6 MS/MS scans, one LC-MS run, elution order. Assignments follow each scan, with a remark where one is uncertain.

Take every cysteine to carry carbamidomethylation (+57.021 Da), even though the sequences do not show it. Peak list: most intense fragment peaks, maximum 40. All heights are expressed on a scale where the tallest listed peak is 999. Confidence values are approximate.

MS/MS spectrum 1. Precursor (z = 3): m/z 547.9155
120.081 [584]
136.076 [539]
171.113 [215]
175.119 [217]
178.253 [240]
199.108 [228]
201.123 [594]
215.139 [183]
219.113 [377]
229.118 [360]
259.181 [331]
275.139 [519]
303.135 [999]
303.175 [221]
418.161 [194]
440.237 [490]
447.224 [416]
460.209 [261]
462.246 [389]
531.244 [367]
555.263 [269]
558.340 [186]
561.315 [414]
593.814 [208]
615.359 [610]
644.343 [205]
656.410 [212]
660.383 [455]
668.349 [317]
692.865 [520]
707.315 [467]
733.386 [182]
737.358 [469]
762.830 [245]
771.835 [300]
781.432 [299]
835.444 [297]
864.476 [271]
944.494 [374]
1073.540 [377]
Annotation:
733.386 y7
707.315 y13++
771.835 y14++ +E
229.118 b2 +VE
762.830 y14-H2O++
201.123 a2
120.081 immonium F
Putative peptide: VELEGDLDPDGFLGK plus a calcium ion in place of two protons (+37.947 Da), site not determined
ID confidence: 0.30
Lower-ranked matches: none

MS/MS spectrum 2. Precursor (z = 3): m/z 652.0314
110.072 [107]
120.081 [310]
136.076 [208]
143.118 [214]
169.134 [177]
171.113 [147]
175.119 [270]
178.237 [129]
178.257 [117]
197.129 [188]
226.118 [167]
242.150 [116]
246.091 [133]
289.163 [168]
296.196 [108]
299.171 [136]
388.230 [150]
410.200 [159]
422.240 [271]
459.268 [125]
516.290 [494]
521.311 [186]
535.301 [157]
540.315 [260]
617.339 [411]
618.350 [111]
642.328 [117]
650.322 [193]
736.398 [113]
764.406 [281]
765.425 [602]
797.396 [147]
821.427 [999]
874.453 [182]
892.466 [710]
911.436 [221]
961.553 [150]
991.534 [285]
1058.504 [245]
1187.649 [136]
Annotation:
175.119 y1 +R
289.163 y3 +GG
459.268 y5 +GL
516.290 y6 +G
617.339 y7 +T
764.406 y8 +F
821.427 y9 +G
892.466 y10 +A
991.534 y11 +V
1187.649 y13 +PV
540.315 b6
765.425 b9 +PGA
961.553 b11 +PV
874.453 y10-H2O
143.118 int(VA-CO)
169.134 int(VP-CO)
171.113 int(VA)
197.129 int(VP)
226.118 int(PGA)
242.150 int(LQ)
296.196 int(PVV)
299.171 int(LQG)
422.240 int(PGAPV)
521.311 int(PGAPVV)
120.081 immonium F
Putative peptide: AALQGVPGAPVVAGFTGGLGGR isolated at M+2
ID confidence: 0.99
Lower-ranked matches: none

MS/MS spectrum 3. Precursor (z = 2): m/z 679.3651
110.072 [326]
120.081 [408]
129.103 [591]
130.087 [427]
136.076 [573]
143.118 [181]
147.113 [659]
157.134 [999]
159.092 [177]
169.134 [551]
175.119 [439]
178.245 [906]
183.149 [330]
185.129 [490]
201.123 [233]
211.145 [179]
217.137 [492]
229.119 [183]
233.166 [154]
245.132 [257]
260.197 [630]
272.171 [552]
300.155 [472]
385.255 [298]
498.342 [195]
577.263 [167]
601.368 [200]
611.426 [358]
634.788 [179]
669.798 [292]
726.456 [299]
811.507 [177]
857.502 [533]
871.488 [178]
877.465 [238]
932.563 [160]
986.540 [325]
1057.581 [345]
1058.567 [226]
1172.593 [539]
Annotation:
175.119 y1 +R
272.171 y2 +P
385.255 y3 +I
498.342 y4 +I
611.426 y5 +L
726.456 y6 +D
857.502 y7 +M
986.540 y8 +E
1057.581 y9 +A
1172.593 y10 +D
185.129 b2 +AL
300.155 b3 +D
157.134 a2
Putative peptide: ALDAEMDLIIPR isolated at M+1
ID confidence: 0.99
Lower-ranked matches: none

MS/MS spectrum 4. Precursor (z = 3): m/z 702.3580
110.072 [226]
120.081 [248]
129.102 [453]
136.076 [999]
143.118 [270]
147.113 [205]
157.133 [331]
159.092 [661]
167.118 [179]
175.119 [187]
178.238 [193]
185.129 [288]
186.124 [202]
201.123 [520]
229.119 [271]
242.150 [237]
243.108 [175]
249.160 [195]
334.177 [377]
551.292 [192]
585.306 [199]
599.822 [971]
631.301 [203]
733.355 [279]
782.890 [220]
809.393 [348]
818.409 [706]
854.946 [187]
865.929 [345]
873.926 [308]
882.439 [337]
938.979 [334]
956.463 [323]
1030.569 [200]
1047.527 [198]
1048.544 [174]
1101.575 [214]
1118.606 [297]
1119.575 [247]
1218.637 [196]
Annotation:
147.113 y1 +K
733.355 y14++
782.890 y15++ +V
818.409 y16++ +A
882.439 y17++ +Q
938.979 y18++ +L
229.119 b2 +EV
129.102 y1-H2O
873.926 y17-NH3++
201.123 a2
Putative peptide: EVLQAVGVPLVVVGCGDVEK and a calcium ion in place of two protons (+37.947 Da), position not fixed by the fragments
ID confidence: 0.25
Lower-ranked matches: none

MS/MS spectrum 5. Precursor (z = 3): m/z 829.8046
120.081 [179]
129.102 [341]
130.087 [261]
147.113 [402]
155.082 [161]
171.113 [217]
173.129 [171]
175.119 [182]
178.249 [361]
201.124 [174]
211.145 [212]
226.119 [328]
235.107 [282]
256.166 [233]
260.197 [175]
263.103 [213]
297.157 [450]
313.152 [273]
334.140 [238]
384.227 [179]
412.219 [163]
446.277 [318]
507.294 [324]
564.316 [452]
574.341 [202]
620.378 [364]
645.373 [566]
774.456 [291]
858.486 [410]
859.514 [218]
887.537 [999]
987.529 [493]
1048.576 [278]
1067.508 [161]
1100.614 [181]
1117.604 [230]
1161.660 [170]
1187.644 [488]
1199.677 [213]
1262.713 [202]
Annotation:
147.113 y1 +K
260.197 y2 +I
446.277 y3 +W
574.341 y4 +Q
645.373 y5 +A
858.486 y7 +NV
987.529 y8 +E
1100.614 y9 +L
1187.644 y10 +S
155.082 b2 +GP
564.316 b6
774.456 b8 +PI
887.537 b9 +I
1199.677 b13
129.102 y1-H2O
130.087 y1-NH3
171.113 int(VA)
173.129 int(SL-CO)
201.124 int(SL)
211.145 int(PL)
226.119 int(PQ)
297.157 int(PQA)
313.152 int(PTGG)
412.219 int(PTGGV)
507.294 int(PLPQA)
620.378 int(PQAPII)
Putative peptide: GPLPQAPIIPTGGVSLENVAQWIK isolated at M+2
ID confidence: 0.99
Lower-ranked matches: none

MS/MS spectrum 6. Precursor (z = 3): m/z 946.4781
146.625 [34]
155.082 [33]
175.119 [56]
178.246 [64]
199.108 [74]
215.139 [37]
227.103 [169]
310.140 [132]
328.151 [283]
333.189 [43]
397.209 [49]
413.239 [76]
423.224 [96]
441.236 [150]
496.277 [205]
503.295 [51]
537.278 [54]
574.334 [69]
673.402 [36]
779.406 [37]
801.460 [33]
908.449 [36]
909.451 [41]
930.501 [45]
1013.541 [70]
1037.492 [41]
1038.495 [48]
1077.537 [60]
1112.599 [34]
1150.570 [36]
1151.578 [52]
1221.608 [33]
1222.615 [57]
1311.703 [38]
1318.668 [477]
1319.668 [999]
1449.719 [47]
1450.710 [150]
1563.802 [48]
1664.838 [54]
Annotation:
175.119 y1 +R
333.189 y3 +TG
503.295 y5 +GL
574.334 y6 +A
673.402 y7 +V
801.460 y8 +Q
930.501 y9 +E
1077.537 y10 +M[+15.9949]
1318.668 y25++
1013.541 y10-CH4SO
1311.703 y13-CH4SO
Putative peptide: EAAN[+0.9840]PYYLATPGIVAQVM[+15.9949]EQVAGLTGR isolated at M+1
ID confidence: 0.70
Lower-ranked matches: EAANPYYLATPGIVAQ[+0.9840]VM[+15.9949]EQVAGLTGR isolated at M+1 (0.15)

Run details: Species: Moorella thermoacetica ATCC 39073. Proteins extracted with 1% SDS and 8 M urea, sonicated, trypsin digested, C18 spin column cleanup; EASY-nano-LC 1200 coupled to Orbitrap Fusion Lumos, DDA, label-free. Sample details: strain: ATCC 39073. The proteins underwent trypsin digestion. Instrument and fragmentation method: Orbitrap Fusion Lumos, HCD.